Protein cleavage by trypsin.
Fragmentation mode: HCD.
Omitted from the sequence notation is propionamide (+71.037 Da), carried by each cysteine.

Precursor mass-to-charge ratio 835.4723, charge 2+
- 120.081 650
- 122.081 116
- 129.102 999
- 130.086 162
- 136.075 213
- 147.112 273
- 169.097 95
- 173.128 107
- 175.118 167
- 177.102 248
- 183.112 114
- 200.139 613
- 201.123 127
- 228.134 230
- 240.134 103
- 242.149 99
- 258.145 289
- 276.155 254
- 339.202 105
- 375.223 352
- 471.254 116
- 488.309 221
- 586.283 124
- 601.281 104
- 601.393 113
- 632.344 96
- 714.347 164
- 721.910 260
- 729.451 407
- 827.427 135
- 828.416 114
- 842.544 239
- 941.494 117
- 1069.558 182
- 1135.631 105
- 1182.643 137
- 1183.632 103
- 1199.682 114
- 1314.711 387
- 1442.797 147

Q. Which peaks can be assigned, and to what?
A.
- y_1-H2O, 129.102
- y_1-NH3, 130.086
- y_1, 147.112
- a_2, 200.139
- b_2, 228.134
- int. LGA, 242.149
- y_2-H2O, 258.145
- y_2, 276.155
- b_3-NH3, 339.202
- y_3, 375.223
- b_4, 471.254
- y_4, 488.309
- b_5, 586.283
- y_5, 601.393
- y_13^2, 721.910
- y_7, 729.451
- b_7, 828.416
- y_8, 842.544
- b_8, 941.494
- b_10, 1069.558
- b_11, 1182.643
- y_11, 1199.682
- y_12, 1314.711
- y_13, 1442.797

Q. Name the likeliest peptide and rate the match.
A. NLKDDELLGALIVEK (high)

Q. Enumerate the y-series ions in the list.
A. y1, y2, y3, y4, y5, y7, y8, y11, y12 and y13.

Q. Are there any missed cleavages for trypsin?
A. 1 altogether: after K3.